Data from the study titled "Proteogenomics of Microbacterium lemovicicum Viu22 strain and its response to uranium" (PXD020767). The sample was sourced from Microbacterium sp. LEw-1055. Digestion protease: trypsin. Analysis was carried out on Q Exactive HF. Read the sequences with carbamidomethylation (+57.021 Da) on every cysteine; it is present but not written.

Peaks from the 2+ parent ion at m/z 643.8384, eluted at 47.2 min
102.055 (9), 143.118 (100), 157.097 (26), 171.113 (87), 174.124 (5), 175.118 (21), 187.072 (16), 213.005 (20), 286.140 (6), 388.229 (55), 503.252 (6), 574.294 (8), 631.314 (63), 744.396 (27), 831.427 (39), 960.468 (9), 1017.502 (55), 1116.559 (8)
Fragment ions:
| m/z | ion |
|---|---|
| 102.06 | E immonium |
| 143.12 | a2 |
| 157.10 | VG internal |
| 171.11 | b2 |
| 175.12 | y1 |
| 187.07 | GE internal |
| 286.14 | VGE internal |
| 388.23 | y4 |
| 503.25 | y5 |
| 574.29 | y6 |
| 631.31 | y7 |
| 744.40 | y8 |
| 831.43 | y9 |
| 960.47 | y10 |
| 1017.50 | y11 |
| 1116.56 | y12 |
Top candidate: AVVGESLGADAAAR
Probability correct: 99%
Error: -0.3 ppm
Cleavages seen: 10 of 13
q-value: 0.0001
Measured neutral mass: 1285.662 Da